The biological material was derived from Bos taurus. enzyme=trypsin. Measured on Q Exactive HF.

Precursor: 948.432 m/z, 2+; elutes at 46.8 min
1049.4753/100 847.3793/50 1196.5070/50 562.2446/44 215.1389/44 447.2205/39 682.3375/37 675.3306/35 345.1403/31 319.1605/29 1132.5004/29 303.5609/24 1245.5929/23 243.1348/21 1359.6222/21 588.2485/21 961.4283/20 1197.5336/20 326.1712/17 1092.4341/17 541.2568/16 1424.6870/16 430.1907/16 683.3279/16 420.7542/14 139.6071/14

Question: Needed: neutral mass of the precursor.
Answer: 1894.849 Da [(m/z − 1.00728) × 2].

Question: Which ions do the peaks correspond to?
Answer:
- y3 +DGK, 319.1605
- y4 +Q, 447.2205
- y5 +D, 562.2446
- y6 +L, 675.3306
- y11, 1196.5070
- b2 +EI, 243.1348
- b7, 847.3793
- b9 +TT, 1049.4753
- y4-NH3, 430.1907
- y12-CH4SO, 1245.5929
- b3-H2O, 326.1712
- b6-H2O, 682.3375
- b6-NH3, 683.3279
- a2, 215.1389
- int TEN, 345.1403

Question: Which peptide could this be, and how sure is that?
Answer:
- EITENLM[Oxidation]TTGDLDQDGK, very strong, 99%

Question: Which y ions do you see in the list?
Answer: y3, y4, y5, y6 and y11.

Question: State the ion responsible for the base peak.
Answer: m/z 1049.4753 represents b9, namely the first 9 residues (EITENLMTT), charge 1+.